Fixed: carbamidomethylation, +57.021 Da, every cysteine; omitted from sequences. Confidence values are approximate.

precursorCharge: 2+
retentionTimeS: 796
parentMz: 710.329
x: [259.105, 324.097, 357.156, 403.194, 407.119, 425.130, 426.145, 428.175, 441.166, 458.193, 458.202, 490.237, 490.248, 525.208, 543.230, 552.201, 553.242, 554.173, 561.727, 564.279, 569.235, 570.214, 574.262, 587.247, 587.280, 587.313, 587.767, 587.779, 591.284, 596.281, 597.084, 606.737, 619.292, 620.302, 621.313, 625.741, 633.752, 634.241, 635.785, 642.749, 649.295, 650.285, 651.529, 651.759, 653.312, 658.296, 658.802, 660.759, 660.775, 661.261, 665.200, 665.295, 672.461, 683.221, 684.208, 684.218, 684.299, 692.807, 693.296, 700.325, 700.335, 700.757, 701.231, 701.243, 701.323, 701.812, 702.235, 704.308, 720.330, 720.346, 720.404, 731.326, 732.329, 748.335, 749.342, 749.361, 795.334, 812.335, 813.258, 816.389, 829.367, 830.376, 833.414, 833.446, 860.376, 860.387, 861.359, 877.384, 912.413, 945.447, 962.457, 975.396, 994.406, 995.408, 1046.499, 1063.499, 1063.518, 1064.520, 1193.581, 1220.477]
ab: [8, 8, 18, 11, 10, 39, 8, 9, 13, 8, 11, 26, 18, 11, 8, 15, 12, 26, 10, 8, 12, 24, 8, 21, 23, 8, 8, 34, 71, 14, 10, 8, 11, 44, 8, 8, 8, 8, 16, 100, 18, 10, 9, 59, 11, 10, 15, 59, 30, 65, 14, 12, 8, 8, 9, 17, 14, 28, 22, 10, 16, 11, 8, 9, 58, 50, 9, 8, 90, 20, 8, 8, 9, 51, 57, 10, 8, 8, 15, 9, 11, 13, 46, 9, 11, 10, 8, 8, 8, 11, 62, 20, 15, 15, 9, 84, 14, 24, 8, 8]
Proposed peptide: NNQTELETSNNR
Confidence: 99%
Calculated monoisotopic mass: 1418.6386 Da; Bonds covered: 8 of 11; Precursor neutral mass: 1418.643 Da; Order not fixed by the main ion series: S9-R12
Identified fragments: 490.24 is y4; 591.28 is y5 +T; 720.33 is y6 +E; 833.41 is y7 +L; 962.46 is y8 +E; 1063.50 is y9 +T; 596.28 is y10²⁺ +Q; 653.31 is y11²⁺ +N; 357.16 is b3 +NNQ; 458.20 is b4 +T; 587.25 is b5 +E; 700.33 is b6 +L; 829.37 is b7 +E; 574.26 is y5-NH3; 816.39 is y7-NH3; 587.28 is y10-H2O²⁺; 587.77 is y10-NH3²⁺; 441.17 is b4-NH3; 569.24 is b5-H2O; 570.21 is b5-NH3; 812.34 is b7-NH3; 912.41 is b8-H2O; 701.32 is precursor-H2O²⁺; 701.81 is precursor-NH3²⁺

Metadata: The sample is from Homo sapiens. Lysate digested with EasyPep Mini kit; phosphopeptides enriched with High-Select TiO2 kit; LC-MS/MS. Conditions of this sample: strain: HEK293T; material: cell lysate; extract: TiO2 phosphopeptide enrichment. The proteins underwent trypsin digestion.